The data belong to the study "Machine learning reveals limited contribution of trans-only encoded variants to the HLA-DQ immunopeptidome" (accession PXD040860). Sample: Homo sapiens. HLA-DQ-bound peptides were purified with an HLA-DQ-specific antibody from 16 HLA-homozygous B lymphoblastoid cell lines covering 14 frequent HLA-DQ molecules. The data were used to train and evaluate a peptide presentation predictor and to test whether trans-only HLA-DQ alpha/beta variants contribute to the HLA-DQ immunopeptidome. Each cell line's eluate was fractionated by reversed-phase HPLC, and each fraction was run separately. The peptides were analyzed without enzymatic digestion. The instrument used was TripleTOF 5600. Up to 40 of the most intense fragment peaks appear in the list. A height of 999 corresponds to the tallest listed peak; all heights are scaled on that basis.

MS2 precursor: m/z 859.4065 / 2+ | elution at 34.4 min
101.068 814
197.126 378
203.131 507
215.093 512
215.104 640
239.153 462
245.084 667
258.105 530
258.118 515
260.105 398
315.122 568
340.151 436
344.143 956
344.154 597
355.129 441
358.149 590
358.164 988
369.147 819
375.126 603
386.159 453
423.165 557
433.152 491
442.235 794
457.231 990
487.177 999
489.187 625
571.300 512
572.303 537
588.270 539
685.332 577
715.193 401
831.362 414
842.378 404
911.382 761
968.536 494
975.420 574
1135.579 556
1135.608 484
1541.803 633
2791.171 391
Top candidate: VDELMQDIADQQELA, probability 0.90
Formula: C71H116N18O29S | Calculated mass: 1716.7876 Da | Error: +6.3 ppm | Matched intensity: 30% | Cleavages seen: 5 of 14 | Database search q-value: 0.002 | Protein's organism: Homo sapiens | Precursor neutral mass: 1716.798 Da
Ions assigned:
immonium Q	101.068
b_2	215.104
int DEL-H2O	340.151
b_3	344.143
int DEL	358.164
y_4-H2O	442.235
b_4	457.231
b_5	588.270
y_6-H2O	685.332
b_7	831.362